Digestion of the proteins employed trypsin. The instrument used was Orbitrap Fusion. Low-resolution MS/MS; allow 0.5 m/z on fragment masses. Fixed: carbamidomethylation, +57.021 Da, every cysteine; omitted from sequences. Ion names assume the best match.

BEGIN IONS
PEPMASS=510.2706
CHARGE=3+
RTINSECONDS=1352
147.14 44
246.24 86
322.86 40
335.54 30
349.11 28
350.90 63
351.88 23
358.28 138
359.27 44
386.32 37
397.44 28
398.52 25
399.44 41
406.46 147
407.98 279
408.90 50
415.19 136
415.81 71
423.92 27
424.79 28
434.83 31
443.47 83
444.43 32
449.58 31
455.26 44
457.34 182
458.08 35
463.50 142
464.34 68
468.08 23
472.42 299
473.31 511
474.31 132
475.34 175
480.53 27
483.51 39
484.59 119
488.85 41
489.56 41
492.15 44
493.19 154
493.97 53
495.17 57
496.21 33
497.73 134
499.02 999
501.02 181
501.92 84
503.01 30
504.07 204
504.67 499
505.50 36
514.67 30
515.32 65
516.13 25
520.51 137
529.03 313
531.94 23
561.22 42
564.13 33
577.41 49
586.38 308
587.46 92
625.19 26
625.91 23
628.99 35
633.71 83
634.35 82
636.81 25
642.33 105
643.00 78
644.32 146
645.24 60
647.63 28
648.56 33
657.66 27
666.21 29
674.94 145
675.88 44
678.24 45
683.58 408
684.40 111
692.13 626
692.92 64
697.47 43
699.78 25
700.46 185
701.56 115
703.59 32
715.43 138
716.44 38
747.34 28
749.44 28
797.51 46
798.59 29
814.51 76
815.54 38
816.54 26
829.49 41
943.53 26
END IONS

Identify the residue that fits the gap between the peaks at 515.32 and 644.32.
The step is 129.00; glutamate (E) has residue mass 129.04 and matches it.

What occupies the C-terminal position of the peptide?
K (lysine).

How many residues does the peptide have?
The peptide has 13 residues.

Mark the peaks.
- y1, 147.14
- y2, 246.24
- y4, 473.31
- y5, 586.38
- y6, 700.46
- y7, 814.51
- y7^2, 407.98
- y8^2, 443.47
- y11^2, 636.81
- b3, 386.32
- b4, 515.32
- b5, 644.32
- b6, 715.43
- b7^2, 415.19
- b8, 943.53
- b8^2, 472.42
- b9^2, 529.03
- b11^2, 642.33
- b12^2, 692.13
- y9-H2O^2, 499.02
- b6^2 or a3, 358.28
- p-H2O^3, 504.67
- y4 13C, 474.31
- b4 13C, 516.13
- y5 13C, 587.46
- b5 13C, 645.24
- b6 13C, 716.44
- y7 13C, 815.54

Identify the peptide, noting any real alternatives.
KQEEEANNINLVK 0.99

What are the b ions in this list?
b3, b4, b5, b6, b7, b8, b9, b11 and b12.

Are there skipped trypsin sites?
Missed after K1; count 1.